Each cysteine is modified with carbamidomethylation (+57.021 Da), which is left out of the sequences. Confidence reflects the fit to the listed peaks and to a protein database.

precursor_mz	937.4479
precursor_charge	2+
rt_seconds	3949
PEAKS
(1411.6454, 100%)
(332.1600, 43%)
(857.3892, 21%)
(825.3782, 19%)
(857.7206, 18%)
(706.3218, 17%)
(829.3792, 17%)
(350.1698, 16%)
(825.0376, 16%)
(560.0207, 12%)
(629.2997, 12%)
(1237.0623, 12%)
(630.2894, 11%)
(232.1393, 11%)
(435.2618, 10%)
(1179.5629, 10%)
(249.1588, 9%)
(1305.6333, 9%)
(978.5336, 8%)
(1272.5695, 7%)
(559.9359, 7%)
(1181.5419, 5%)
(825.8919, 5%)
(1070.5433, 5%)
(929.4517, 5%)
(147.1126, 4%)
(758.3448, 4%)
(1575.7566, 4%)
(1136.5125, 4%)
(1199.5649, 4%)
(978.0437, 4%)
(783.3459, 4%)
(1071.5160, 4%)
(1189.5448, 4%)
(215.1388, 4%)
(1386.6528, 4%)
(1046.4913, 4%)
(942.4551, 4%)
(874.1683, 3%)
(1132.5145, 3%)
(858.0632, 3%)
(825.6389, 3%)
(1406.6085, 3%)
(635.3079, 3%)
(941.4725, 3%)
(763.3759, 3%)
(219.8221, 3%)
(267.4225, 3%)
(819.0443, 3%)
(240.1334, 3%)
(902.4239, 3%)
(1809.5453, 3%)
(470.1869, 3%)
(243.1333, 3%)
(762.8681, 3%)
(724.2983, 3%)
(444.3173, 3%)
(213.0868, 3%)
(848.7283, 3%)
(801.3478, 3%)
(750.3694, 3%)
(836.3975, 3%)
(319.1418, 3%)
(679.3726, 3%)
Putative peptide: VSYIPDEQIAQGPEN(+0.98)GR
Match confidence: favoured, 65%
Not ruled out: VSYIPDEQIAQ(+0.98)GPENGR [outside chance, 35%]
Organism: Homo sapiens
Measured neutral mass: 1872.881 Da
Fragment annotation for the leading candidate: y2 at 232.1393 | y6 at 630.2894 | y7 at 758.3448 | y8 at 829.3792 | y9 at 942.4551 | y10 at 1070.5433 | y11 at 1199.5649 | y13 at 1411.6454 | y13^2+ at 706.3218 | y14^2+ at 762.8681 | b3 at 350.1698 | y11-H2O at 1181.5419 | b3-H2O at 332.1600 | PD internal at 213.0868 | PDEQ internal at 470.1869 | y14^2+ M+1 at 763.3759

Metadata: The sample material stems from Homo sapiens. Sample conditions: strain: NB4; material: cells; medium: RPMI-1640; method: label-free nanoLC-MS/MS, Q Exactive, Top10 HCD. Peptides were generated by digestion with trypsin. Fragmentation used: HCD.